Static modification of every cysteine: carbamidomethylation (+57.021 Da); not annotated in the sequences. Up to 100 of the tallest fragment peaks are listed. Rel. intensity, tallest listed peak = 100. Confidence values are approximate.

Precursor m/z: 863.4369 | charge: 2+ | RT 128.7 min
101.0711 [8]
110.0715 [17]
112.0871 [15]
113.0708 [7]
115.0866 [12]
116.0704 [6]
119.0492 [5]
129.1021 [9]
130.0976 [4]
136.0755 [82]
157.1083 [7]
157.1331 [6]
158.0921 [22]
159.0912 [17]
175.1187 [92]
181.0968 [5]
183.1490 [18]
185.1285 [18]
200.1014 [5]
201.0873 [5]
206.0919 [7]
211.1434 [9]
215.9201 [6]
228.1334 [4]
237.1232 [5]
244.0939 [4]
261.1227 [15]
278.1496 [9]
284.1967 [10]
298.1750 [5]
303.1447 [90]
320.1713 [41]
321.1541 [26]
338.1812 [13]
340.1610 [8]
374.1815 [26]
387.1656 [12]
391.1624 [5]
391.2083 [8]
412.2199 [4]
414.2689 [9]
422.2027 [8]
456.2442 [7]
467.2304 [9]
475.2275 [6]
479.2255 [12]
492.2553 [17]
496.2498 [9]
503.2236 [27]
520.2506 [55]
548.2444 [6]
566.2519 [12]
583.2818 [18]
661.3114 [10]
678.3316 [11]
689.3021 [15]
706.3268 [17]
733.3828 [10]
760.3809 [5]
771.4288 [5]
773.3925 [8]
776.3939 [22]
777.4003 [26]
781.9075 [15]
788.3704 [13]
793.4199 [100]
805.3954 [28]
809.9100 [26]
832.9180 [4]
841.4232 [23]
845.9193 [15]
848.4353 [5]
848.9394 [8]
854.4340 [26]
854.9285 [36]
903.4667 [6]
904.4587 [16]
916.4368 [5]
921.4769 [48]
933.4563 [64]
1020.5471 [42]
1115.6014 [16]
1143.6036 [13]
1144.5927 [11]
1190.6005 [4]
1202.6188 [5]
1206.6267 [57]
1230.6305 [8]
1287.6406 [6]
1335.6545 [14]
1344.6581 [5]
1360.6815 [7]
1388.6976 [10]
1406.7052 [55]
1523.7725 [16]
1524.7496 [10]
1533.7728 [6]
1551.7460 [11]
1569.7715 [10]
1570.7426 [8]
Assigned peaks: 793.4199 [y7] | 175.1187 [y1] | 303.1447 [b2-NH3] | 136.0755 [Y immonium] | 933.4563 [b7] | 1206.6267 [y10] | 520.2506 [b4] | 1406.7052 [y12] | 921.4769 [y8] | 1020.5471 [y9] | 320.1713 [b2] | 854.9285 [p-NH3²⁺] | 805.3954 [b6] | 503.2236 [b4-NH3] | 777.4003 [a6] | 321.1541 [y2-NH3] | 854.4340 [p-H2O²⁺] | 374.1815 [b3-NH3] | 158.0921 [y1-NH3] | 583.2818 [y5] | 183.1490 [int(PI-CO)] | 706.3268 [b5] | 159.0912 [W immonium] | 492.2553 [a4] | 1115.6014 [a9] | 904.4587 [y8-NH3] | 689.3021 [b5-NH3] | 112.0871 [R-NH3 immonium] | 781.9075 [y13²⁺] | 1335.6545 [y11] | 1143.6036 [b9] | 338.1812 [y2] | 788.3704 [b6-NH3] | 566.2519 [y5-NH3] | 387.1656 [int(AEW)] | 479.2255 [y4-NH3] | 678.3316 [a5] | 1551.7460 [b13] | 1388.6976 [b12] | 496.2498 [y4] | 467.2304 [b7²⁺] | 211.1434 [int(PI)] | 422.2027 [y3-NH3] | 1230.6305 [b10] | 773.3925 [y13-NH3²⁺] | 391.2083 [b3] | 101.0711 [Q immonium] | 456.2442 [int(PISGT)] | 157.1083 [y1-H2O] | 903.4667 [y8-H2O] | 1287.6406 [b11] | 201.0873 [int(AE)] | 298.1750 [int(PIS)] | 916.4368 [b7-NH3] | 228.1334 [int(VQ)]
Sequence: YRAEWVQPISGTYR
Match probability: 99%
Modified residues: none | Theoretical neutral mass: 1724.8635 Da | Precursor mass error: -2.4 ppm | Backbone bonds with an ion: 12 of 13

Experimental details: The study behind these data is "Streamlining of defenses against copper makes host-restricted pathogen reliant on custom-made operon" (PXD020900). Organism of origin: Bordetella bronchiseptica. Recorded for this sample: material: cells; medium: Stainer-Scholte medium. Protease for the digest: trypsin. These spectra were measured on Q Exactive.